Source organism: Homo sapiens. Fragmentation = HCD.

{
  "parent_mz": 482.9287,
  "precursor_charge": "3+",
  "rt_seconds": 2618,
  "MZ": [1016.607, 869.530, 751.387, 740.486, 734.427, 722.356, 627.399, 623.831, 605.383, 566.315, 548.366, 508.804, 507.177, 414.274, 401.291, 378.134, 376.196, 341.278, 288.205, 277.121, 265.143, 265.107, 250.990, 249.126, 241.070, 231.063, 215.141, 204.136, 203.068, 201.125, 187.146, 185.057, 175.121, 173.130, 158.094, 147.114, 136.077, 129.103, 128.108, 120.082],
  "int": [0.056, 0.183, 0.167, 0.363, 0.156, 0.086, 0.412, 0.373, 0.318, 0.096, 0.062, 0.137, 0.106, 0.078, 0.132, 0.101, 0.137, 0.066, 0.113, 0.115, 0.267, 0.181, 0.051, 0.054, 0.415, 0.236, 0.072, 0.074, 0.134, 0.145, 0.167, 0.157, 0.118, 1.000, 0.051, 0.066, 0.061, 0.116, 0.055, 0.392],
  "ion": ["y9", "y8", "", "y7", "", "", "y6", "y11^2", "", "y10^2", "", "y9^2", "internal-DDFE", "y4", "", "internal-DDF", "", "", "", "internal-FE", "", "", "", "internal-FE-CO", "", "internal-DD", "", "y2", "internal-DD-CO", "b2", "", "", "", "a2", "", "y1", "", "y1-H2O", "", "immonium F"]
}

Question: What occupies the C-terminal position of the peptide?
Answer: Lysine (K).

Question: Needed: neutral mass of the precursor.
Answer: First m/z − 1.00728, then × 3: 1445.764 Da.

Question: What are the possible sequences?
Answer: TVDDFEIGRPLGK, almost certain

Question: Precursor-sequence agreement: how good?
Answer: The error is +8.9 ppm relative to the theoretical m/z of 482.9244.

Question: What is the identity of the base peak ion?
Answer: m/z 173.130, ion a2, the first 2 residues (TV), charge 1+, minus CO.

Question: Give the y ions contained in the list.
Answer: y1, y2, y4, y6, y7, y8, y9, y10 and y11.

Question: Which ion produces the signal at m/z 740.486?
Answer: At m/z 740.486 the ion is y7, which denotes the last 7 residues (IGRPLGK), charge 1+.